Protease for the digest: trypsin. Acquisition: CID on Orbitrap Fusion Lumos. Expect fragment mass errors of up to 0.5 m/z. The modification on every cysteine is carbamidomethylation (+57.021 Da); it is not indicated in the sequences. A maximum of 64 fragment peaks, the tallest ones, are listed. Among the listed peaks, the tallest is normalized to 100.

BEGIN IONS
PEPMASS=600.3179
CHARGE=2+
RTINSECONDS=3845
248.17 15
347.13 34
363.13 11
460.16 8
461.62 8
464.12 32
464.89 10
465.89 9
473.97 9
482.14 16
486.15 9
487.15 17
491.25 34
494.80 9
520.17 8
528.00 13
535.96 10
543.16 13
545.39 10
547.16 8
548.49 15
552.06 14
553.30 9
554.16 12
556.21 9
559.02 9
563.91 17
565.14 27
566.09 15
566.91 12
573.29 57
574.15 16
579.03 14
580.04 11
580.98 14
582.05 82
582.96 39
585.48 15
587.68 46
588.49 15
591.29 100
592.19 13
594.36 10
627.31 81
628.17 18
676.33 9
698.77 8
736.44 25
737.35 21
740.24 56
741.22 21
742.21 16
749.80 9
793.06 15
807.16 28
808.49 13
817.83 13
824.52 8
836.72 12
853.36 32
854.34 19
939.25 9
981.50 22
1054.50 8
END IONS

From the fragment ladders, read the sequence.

The 2+ precursor ion, m/z 600.3179, has neutral mass 1198.621 Da.

y ladder, starting at 19.018 for water plus a proton, read from the C-terminus:
y2 248.17: +229.15 = possibly D + N, or K/Q + T (order not shown)
y3 363.13: +114.96 = D
y4 464.12: +100.99 = T
y5 627.31: +163.19 = Y
y6 740.24: +112.93 = L/I
y7 853.36: +113.12 = L/I
y8 981.50: +128.14 = K/Q
Last y -> MH+ (whole peptide): 218.13 = possibly A + F, or A + M(+15.99), or M + S (order not shown)

We read the b series from the N-terminus, starting from a proton (1.007):
b 347.13: +346.12 = possibly C(+57.02) + W (order not shown)
b 460.16: +113.03 = L/I
b 573.29: +113.13 = L/I
b 736.44: +163.15 = Y

Partial sequence: <gap 218.13>(K/Q)LLYTD<gap 229.15>. L stands for leucine or isoleucine, which have the same mass.

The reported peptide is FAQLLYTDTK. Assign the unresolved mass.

218.13 Da is FA, whose residues add up to 218.106.
229.15 Da is TK, whose residues add up to 229.143.
Its calculated mass is 1198.623 Da, and the precursor gives 1198.621.

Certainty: 99%
Peak annotations:
248.17  y2+
347.13  b3+
363.13  y3+
460.16  b4+
464.12  y4+
491.25  y8++
556.21  b5-NH3+
573.29  b5+
574.15  b5+ isotope
591.29  prec-H2O++
627.31  y5+
628.17  y5+ isotope
736.44  b6+
740.24  y6+
741.22  y6+ isotope
853.36  y7+
854.34  y7+ isotope
981.50  y8+